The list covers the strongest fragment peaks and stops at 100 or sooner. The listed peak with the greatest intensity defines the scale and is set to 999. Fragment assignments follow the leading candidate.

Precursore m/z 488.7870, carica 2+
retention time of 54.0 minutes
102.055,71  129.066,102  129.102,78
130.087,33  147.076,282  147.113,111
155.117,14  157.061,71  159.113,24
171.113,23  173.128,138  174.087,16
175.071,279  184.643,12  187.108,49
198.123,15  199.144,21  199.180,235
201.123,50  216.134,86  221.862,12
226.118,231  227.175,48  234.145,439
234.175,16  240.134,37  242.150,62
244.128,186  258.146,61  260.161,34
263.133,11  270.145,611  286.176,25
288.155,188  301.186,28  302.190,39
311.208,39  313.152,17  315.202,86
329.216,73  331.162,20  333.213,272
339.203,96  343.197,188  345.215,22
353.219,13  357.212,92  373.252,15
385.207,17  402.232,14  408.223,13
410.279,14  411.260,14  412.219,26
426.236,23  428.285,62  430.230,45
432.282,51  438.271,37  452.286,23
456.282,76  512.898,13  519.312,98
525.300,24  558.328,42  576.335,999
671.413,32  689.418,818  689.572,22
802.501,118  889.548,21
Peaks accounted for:
ion	m/z
y(6)	576.335
y(7)	689.418
b(3)-H2O	270.145
y(2)	234.145
a(2)	147.076
b(2)	175.071
y(3)	333.213
internal-II-CO	199.180
internal-GSV-H2O	226.118
b(3)	288.155
internal-GSVV	343.197
internal-GSV	244.128
internal-SI-CO	173.128
y(8)	802.501
y(1)	147.113
y(5)	519.312
internal-IGSV	357.212
y(2)-H2O	216.134
y(3)-H2O	315.202
y(1)-H2O	129.102
b(2)-H2O	157.061
internal-IGS	258.146
y(4)	432.282
internal-SI	201.123
internal-SV	187.108
internal-II	227.175
y(6)-H2O	558.328
internal-IGS-H2O	240.134
y(5)^2	260.161
y(1)-NH3	130.087
y(7)-H2O	671.413
internal-SVV	286.176
internal-SV-CO	159.113
internal-IG	171.113
y(7)^2	345.215
internal-VV	199.144
Proposed sequence: SSIIGSVVSK
Confidence: confident, 99%
PTMs: none | Chemical formula: C42H77N11O15 | Monoisotopic mass: 975.5601 Da | Precursor error: -0.6 ppm | Cleavages seen: 8 of 9 | From protein: Universal stress protein, UspA family (uspA6, Q1LMK6)

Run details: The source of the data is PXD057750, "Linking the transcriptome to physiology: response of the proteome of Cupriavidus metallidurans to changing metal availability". Derived from Cupriavidus metallidurans CH34. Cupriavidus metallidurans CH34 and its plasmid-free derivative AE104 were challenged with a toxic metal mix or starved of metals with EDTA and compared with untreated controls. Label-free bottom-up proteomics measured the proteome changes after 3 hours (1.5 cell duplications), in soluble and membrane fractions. Recorded for this sample: medium: Tris-buffered mineral salt medium with sodium gluconate. Digestion protease: trypsin. Spectra from Orbitrap Exploris 480, fragmentation method HCD.